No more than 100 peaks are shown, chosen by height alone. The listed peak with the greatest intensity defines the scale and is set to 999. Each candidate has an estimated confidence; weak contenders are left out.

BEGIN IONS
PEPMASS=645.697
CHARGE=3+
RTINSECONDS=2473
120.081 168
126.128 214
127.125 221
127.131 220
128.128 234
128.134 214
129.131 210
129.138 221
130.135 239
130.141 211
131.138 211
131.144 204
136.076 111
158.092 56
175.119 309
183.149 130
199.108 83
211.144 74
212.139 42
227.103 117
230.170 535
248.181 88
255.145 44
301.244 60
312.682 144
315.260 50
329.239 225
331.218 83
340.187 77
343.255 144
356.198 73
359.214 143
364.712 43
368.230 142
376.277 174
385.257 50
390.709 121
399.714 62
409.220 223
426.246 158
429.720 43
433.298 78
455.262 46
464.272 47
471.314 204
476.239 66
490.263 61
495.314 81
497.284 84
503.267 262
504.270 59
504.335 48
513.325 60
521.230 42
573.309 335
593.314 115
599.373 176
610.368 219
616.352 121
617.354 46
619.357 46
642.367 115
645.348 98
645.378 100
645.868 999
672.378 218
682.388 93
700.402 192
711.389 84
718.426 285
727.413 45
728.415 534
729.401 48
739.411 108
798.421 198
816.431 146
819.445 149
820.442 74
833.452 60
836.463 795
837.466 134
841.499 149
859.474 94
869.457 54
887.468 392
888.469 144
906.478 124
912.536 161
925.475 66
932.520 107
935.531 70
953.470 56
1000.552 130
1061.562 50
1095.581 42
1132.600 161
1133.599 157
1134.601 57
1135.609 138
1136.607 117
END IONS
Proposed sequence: (+229.16)-VPSESSALVPELAPGPR (high)
Mods: a TMT 6/10/11-plex tag on the N-terminus; Theoretical neutral mass: 1934.0676 Da; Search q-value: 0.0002; Stretches of unproven order: P2-S3, P14-P16
Peak labels: 175.12 -> y1; 426.25 -> y4; 497.28 -> y5; 610.37 -> y6; 739.41 -> y7; 836.46 -> y8; 935.53 -> y9; 329.24 -> b1; 513.33 -> b3; 642.37 -> b4; 729.40 -> b5; 816.43 -> b6; 887.47 -> b7; 1000.55 -> b8; 158.09 -> y1-NH3; 255.15 -> y2-NH3; 409.22 -> y4-NH3; 819.45 -> y8-NH3; 495.31 -> b3-H2O; 711.39 -> b5-H2O; 798.42 -> b6-H2O; 869.46 -> b7-H2O; 301.24 -> a1; 859.47 -> a7; 340.19 -> internal PEL; 230.17 -> whole tag; 126.13 -> reporter; 127.13 -> reporter; 127.13 -> reporter; 128.13 -> reporter; 128.13 -> reporter; 129.13 -> reporter; 129.14 -> reporter; 130.14 -> reporter; 130.14 -> reporter; 131.14 -> reporter; 131.14 -> reporter; 820.44 -> y8-NH3 isotope; 837.47 -> y8 isotope; 888.47 -> b7 isotope

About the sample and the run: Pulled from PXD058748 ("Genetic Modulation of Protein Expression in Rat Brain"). Organism of origin: Rattus norvegicus. Enzyme used for proteolysis: trypsin. Instrument: Orbitrap Fusion (fragmentation by HCD).